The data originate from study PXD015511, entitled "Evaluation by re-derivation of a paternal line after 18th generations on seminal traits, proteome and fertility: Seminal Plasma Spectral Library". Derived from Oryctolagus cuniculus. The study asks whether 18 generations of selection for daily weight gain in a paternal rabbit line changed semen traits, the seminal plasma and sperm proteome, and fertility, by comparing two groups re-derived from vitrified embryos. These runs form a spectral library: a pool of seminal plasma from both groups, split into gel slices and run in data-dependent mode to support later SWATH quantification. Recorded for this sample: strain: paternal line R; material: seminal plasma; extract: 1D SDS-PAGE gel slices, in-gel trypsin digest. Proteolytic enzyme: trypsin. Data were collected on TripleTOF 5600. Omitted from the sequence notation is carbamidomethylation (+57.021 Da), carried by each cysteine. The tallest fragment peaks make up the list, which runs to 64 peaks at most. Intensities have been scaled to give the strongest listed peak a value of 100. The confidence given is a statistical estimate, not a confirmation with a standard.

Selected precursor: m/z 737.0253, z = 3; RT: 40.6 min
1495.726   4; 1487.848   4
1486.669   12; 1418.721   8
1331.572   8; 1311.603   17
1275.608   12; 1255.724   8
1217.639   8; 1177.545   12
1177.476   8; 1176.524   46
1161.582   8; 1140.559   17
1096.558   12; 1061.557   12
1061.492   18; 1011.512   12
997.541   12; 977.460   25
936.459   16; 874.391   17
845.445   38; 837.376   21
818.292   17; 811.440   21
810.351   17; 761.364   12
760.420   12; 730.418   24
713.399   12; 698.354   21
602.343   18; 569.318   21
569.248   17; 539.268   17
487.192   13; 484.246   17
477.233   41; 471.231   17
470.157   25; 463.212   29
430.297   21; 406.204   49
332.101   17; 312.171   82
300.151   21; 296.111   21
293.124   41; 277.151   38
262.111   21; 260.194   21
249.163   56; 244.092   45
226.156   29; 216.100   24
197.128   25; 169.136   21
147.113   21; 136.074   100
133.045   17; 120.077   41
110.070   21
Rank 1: LYEAVFGGPVDSEDQGDAVLK, 99%
Molecular formula: C98H149N23O35
Mass error: -2.1 ppm
Matched intensity: 45%
Cleavages seen: 13 of 20
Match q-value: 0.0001
Residues whose order the peaks leave open: L1-Y2, V5-F6, G7-P9, S12-E13, G16-D17, A18-V19
What each peak is:
Imm-F: 120.08
Imm-Y: 136.07
y1: 147.11
internal-GDA: 244.09
a2: 249.16
y2: 260.19
b2: 277.15
internal-EAV: 300.15
b3: 406.20
y4: 430.30
internal-YEAV: 463.21
b4: 477.23
y6: 602.34
y7: 730.42
y8: 845.45
y10: 1061.49
y11: 1176.52
y12: 1275.61
y15: 1486.67